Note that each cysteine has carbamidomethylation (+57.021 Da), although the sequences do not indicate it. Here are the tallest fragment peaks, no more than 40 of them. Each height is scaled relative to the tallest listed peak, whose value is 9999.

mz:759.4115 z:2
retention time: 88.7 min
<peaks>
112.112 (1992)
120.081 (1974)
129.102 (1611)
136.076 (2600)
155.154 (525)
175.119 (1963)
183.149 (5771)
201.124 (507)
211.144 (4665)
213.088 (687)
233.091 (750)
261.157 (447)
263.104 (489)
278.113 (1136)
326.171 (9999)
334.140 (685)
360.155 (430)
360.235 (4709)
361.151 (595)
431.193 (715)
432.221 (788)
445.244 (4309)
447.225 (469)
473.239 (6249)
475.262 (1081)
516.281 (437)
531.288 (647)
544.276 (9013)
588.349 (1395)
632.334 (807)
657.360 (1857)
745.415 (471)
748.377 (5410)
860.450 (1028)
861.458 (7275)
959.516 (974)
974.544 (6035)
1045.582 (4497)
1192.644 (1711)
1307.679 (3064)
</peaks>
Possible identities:
  (+26.02)-LADFALLCLDGKR: high
Mods: an acetaldehyde adduct on the N-terminus | Calculated monoisotopic mass: 1516.8072 Da | Matched intensity: 85% | Bond coverage: 10 of 12 | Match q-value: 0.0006 | Taxon: Homo sapiens | Stretches of unproven order: L1-A2, G11-K12
Peaks accounted for: 326.171 b(3); 544.276 b(5); 861.458 y(7); 473.239 b(4); 974.544 y(8); 183.149 a(2); 748.377 y(6); 360.235 y(3); 211.144 b(2); 1045.582 y(9); 445.244 a(4); 1307.679 y(11); 112.112 a(1); 120.081 Imm-F; 175.119 y(1); 657.360 b(6); 1192.644 y(10); 588.349 y(5); 475.262 y(4); 334.140 internal ADF; 263.104 internal DF; 447.225 internal DFAL; 516.281 a(5)

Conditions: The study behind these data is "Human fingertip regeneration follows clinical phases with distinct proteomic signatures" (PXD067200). Source species: Homo sapiens. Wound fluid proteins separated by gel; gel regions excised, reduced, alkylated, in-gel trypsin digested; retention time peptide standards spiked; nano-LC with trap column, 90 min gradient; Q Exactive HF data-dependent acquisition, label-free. The enzyme used for digestion was trypsin. Instrument | Q Exactive HF.